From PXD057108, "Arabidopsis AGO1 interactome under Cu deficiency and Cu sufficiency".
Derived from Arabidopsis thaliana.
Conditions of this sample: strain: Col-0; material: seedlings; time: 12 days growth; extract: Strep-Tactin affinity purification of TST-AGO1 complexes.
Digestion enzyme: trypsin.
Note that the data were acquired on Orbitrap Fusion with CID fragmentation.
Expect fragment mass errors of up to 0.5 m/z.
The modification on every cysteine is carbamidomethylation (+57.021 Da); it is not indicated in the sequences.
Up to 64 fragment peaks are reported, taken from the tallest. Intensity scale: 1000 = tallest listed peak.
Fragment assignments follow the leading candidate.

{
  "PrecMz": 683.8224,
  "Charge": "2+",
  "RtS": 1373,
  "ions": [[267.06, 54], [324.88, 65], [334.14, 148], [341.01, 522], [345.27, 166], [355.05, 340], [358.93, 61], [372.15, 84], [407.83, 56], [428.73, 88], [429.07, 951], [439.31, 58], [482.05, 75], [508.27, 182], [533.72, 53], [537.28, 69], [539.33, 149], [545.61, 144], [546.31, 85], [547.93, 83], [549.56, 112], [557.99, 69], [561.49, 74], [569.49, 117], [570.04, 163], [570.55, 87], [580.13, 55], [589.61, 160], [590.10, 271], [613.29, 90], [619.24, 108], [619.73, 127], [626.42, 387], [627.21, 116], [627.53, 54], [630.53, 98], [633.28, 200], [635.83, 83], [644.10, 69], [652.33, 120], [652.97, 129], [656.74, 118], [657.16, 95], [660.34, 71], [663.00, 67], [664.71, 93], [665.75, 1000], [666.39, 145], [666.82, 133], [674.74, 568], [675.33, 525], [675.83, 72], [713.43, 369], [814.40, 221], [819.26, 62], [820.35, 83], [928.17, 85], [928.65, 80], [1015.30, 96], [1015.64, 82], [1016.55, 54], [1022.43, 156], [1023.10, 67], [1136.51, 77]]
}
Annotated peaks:
| m/z | ion |
|---|---|
| 334.14 | b3-H2O |
| 345.27 | y3 |
| 407.83 | y8²⁺ |
| 439.31 | b4 |
| 508.27 | y10²⁺ |
| 539.33 | y5 |
| 590.10 | y11²⁺ |
| 626.42 | y6 |
| 633.28 | y12²⁺ |
| 674.74 | precursor-H2O²⁺ |
| 713.43 | y7 |
| 814.40 | y8 |
| 1015.64 | y10 |
| 1016.55 | y10 isotope |
| 1022.43 | b10 |
Top candidate: TSYSNTSSGHIGR, 0.99
Theoretical neutral mass: 1365.6273 Da | Mass error: +2.2 ppm | Order not fixed by the main ion series: G9-H10, I11-R13